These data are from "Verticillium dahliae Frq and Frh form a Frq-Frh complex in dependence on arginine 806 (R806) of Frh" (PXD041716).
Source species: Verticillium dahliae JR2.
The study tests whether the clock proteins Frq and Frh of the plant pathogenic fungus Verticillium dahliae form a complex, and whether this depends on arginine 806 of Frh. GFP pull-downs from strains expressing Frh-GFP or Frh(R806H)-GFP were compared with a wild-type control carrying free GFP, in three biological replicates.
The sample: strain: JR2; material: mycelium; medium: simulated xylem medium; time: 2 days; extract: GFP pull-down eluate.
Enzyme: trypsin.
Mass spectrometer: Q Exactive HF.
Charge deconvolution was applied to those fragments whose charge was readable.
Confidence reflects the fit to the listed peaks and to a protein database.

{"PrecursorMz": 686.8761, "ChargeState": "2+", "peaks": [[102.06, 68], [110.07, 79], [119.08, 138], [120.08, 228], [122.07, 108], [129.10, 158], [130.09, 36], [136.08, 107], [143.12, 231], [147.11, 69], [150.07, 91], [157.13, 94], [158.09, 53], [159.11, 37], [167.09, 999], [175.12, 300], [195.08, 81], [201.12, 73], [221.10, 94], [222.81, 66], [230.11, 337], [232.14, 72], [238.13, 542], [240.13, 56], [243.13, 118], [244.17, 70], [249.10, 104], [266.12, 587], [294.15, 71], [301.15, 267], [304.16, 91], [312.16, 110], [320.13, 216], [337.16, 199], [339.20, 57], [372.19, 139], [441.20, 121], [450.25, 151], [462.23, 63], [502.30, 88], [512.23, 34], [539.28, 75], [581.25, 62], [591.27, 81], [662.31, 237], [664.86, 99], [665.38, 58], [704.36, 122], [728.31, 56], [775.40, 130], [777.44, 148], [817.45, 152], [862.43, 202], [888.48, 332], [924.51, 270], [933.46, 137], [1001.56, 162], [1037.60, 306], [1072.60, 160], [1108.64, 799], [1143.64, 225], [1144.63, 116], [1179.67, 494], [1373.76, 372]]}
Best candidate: TQAALAISDIVDR, probability 99%
Molecular formula: C58H101N17O21
Error: +1.3 ppm
Matched intensity: 21%
Bond coverage: 8 of 12
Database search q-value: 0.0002
Observed mass: 1371.738 Da
Peak annotations: 175.12 = y1+, 502.30 = y4+, 704.36 = y6+, 817.45 = y7+, 888.48 = y8+, 1001.56 = y9+, 1072.60 = y10+, 1143.64 = y11+, 230.11 = b2+, 301.15 = b3+, 372.19 = b4+, 158.09 = y1-NH3+, 539.28 = b6-NH3+